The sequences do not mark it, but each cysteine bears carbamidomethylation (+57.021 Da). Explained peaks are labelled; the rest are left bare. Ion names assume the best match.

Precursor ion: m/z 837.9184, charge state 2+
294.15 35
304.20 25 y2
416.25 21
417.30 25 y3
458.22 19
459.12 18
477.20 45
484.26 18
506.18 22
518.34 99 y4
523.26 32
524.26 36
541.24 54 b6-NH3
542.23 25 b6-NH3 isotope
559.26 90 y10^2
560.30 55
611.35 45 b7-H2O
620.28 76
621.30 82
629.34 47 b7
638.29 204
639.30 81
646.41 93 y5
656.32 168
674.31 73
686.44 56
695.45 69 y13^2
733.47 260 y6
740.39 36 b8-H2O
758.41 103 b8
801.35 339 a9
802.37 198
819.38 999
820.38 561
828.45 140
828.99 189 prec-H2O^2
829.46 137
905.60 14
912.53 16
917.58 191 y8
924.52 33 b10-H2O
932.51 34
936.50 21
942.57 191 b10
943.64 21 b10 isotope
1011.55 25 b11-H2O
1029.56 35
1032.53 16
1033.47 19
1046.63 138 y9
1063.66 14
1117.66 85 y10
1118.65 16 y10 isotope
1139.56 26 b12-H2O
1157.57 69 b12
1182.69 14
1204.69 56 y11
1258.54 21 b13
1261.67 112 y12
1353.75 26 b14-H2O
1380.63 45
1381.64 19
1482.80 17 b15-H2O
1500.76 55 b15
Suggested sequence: ADVQGSAEALSQTLER (0.99)
Modified residues: none; Elemental formula: C68H115N21O28; Precursor mass error: +0.1 ppm; Bonds covered: 12 of 15; Source protein: Translation initiation factor IF-2 (infB, A0A1E7YJR0); Location: 692-707; Species: Acidithiobacillus caldus; Precursor neutral mass: 1673.822 Da

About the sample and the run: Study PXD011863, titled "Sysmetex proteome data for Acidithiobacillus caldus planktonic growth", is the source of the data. Taxonomy: Acidithiobacillus caldus. Sample details: material: planktonic cells. Peptides were produced with trypsin as the protease. Note that the instrument was LTQ Orbitrap Elite. MS2 resolution: low (0.5 m/z tolerance).